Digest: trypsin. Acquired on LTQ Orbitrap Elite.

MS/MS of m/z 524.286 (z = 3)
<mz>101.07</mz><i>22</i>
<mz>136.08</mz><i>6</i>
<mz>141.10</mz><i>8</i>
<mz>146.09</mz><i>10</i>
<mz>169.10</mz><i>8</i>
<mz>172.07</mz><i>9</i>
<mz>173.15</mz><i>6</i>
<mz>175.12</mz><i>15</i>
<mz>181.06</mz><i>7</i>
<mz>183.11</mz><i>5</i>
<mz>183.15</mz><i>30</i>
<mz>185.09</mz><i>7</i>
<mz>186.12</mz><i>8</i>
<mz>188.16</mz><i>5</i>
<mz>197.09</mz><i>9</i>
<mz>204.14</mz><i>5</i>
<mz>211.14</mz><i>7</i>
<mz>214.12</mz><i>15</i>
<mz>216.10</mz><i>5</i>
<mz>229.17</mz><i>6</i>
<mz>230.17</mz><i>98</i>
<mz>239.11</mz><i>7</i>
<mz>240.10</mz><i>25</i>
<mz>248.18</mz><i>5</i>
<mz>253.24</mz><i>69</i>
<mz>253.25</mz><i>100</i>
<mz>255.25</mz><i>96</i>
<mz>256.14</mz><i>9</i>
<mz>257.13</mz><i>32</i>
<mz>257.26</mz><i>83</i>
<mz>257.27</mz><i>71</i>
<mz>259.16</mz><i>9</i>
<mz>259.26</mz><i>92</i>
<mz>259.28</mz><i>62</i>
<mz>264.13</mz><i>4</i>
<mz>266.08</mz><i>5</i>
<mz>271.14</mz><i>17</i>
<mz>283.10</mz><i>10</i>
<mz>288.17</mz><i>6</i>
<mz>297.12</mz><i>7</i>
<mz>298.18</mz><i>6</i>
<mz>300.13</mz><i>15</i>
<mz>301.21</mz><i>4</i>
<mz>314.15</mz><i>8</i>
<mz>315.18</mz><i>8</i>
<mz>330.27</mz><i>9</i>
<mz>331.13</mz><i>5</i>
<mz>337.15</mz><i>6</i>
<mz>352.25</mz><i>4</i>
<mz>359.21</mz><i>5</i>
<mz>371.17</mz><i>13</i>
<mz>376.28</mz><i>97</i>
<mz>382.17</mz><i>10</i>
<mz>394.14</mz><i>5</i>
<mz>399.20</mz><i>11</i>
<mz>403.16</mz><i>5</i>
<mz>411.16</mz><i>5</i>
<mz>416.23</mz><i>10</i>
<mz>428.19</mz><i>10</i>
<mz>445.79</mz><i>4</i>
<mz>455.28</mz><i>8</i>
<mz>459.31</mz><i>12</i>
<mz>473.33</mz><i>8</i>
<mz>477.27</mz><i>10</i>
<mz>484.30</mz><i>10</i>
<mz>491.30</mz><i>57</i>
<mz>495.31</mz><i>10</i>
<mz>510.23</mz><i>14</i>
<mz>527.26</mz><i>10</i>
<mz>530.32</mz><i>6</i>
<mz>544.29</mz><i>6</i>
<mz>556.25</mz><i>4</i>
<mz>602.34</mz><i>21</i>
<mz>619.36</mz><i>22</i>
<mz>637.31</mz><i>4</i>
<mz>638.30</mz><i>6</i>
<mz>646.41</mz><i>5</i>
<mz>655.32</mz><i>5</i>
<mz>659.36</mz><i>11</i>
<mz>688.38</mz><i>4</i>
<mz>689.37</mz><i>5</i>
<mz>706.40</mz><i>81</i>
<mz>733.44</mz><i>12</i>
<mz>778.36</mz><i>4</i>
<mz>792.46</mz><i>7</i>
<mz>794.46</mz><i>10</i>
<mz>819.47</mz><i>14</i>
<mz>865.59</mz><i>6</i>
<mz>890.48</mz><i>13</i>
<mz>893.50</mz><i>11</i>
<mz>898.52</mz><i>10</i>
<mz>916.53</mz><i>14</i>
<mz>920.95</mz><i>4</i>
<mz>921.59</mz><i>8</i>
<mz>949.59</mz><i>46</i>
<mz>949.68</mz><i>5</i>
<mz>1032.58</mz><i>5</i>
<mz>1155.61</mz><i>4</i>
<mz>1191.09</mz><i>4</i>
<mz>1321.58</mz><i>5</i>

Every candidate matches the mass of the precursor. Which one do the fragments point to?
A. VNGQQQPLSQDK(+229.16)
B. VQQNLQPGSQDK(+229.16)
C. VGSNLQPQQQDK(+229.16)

A: VNGQQQPLSQDK(+229.16). Ion types: b and y; matched: 11 for A, 4 for B and 3 for C.

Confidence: 99%
Marked peaks: 101.07 [Q immonium], 186.12 [a2], 197.09 [b2-NH3], 214.12 [b2], 230.17 [intact tag], 271.14 [b3], 298.18 [internal PLS], 300.13 [internal NGQ], 314.15 [internal GQQ], 331.13 [internal SQD], 376.28 [y1], 382.17 [b4-NH3], 399.20 [b4], 428.19 [internal NGQQ], 491.30 [y2], 510.23 [b5-NH3], 527.26 [b5], 602.34 [y3-NH3], 619.36 [y3], 637.31 [b6-H2O], 638.30 [b6-NH3], 655.32 [b6], 688.38 [y4-H2O], 689.37 [y4-NH3], 706.40 [y4], 819.47 [y5], 898.52 [y6-H2O], 916.53 [y6]